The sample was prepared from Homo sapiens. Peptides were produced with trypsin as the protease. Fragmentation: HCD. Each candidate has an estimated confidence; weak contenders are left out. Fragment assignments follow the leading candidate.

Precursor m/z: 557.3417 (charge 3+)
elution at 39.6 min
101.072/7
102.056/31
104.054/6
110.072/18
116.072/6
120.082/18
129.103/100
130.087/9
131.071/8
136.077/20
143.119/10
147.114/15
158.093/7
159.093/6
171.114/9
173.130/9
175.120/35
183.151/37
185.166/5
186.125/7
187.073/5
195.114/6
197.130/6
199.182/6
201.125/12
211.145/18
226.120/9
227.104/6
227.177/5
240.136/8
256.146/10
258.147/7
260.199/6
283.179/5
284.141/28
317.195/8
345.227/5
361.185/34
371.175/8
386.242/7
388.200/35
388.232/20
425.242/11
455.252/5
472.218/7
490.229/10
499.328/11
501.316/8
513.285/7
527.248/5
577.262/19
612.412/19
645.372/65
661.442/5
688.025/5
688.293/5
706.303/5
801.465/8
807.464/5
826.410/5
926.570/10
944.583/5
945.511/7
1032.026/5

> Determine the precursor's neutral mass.
The neutral mass is 1669.003 Da, from (m/z − 1.00728) × 3.

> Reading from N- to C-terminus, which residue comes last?
Arginine (R)

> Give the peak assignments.
175.120: y(1) +R, 317.195: y(3) +AA, 388.232: y(4) +A, 501.316: y(5) +L, 645.372: y(7) +SG, 801.465: y(9) +GV, 945.511: y(11) +GS, 386.242: b(4), 499.328: b(5) +I, 612.412: b(6) +I, 926.570: b(10), 158.093: y(1)-NH3, 240.136: internal IGS-H2O, 258.147: internal IGS

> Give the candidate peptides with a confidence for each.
{"TGKVIIIGSGVSGLAAAR": "firm"}

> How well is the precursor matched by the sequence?
Theoretical m/z 557.3368; mass error +8.7 ppm.